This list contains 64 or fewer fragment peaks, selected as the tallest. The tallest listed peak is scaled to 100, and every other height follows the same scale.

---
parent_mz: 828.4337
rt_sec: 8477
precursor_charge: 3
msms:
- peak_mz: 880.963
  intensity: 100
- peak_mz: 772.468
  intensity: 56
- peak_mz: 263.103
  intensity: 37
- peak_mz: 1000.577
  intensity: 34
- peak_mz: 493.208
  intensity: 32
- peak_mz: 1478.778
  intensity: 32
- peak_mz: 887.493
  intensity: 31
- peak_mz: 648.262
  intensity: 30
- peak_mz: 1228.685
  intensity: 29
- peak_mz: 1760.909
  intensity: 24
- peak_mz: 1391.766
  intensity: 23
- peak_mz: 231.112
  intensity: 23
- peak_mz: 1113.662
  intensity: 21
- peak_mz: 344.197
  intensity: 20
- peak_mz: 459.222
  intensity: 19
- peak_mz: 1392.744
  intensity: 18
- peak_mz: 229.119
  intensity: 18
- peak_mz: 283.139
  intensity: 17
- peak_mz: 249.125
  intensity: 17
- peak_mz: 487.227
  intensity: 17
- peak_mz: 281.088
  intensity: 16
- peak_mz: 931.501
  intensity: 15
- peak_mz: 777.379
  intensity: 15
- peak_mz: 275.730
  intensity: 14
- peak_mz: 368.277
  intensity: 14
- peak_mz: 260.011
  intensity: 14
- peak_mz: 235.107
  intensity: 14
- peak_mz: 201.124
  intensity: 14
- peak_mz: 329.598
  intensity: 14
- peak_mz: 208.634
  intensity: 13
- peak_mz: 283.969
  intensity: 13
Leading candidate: FDFTLVPGQSYDLLDTGTLRPK
Reliability: highly likely
Elemental formula: C114H175N27O35
Calculated monoisotopic mass: 2482.2744 Da
Precursor mass error: +2.0 ppm
Cleavages seen: 8 of 21
Precursor neutral mass: 2482.279 Da
Annotation:
201.124 → internal DL-CO
229.119 → internal DL
231.112 → internal FT-H2O
235.107 → a2
249.125 → internal FT
263.103 → b2
283.139 → internal PGQ
493.208 → b4-H2O
648.262 → internal PGQSYD
772.468 → y7
880.963 → y16(2+)
887.493 → y8
1000.577 → y9
1113.662 → y10
1228.685 → y11
1478.778 → y13
1760.909 → y16

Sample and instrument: Taxonomy: Sparus aurata. Sample details: material: liver; trial: net handling; time: 45 days. The proteins underwent trypsin digestion. For these measurements the instrument was Q Exactive.